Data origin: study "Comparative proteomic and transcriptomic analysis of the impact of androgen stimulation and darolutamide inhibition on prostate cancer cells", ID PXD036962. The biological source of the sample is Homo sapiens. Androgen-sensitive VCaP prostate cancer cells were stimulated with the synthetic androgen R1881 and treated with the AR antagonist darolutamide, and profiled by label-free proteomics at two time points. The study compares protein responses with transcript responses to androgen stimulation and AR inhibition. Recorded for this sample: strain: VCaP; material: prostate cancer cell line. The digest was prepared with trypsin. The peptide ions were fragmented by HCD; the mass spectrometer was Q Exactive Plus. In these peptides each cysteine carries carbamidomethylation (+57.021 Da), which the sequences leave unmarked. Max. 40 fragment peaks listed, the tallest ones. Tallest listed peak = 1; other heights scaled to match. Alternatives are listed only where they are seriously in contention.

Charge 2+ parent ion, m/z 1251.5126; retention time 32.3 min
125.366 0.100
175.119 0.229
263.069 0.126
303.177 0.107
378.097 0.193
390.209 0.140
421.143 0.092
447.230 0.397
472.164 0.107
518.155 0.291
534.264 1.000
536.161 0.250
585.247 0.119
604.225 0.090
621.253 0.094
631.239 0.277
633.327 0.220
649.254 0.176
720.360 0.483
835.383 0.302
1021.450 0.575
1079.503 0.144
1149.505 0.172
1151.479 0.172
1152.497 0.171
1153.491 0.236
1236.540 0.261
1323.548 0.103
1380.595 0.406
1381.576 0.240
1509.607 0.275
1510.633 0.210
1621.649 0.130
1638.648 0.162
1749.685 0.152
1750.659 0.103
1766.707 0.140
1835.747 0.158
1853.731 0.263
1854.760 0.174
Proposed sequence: GTM[Oxidation]DDISQEEGSSQGEDSVSGSQR
Match probability: 0.99
Competing matches: none
PTMs: oxidation on M3
Explained intensity: 70%
Backbone bonds with an ion: 15 of 23
Protein: Structural maintenance of chromosomes protein 1A (SMC1A, Q14683)
Position in protein: 945-968
Protein's organism: Homo sapiens
Observed mass: 2501.011 Da
Peak annotations: y5+ at 534.264 | y10+ at 1021.450 | y7+ at 720.360 | y14+ at 1380.595 | y4+ at 447.230 | y8+ at 835.383 | b5-H2O+ at 518.155 | b6-H2O+ at 631.239 | y12+ at 1236.540 | b5+ at 536.161 | y1+ at 175.119 | y6+ at 633.327 | M[Oxidation]DD internal at 378.097 | b6+ at 649.254 | y11+ at 1149.505 | y18-H2O+ at 1835.747 | y3+ at 390.209 | y16-NH3+ at 1621.649 | M[Oxidation]D internal at 263.069 | b6-CH4SO+ at 585.247 | y2+ at 303.177 | b5-CH4SO+ at 472.164 | a6+ at 621.253 | b4+ at 421.143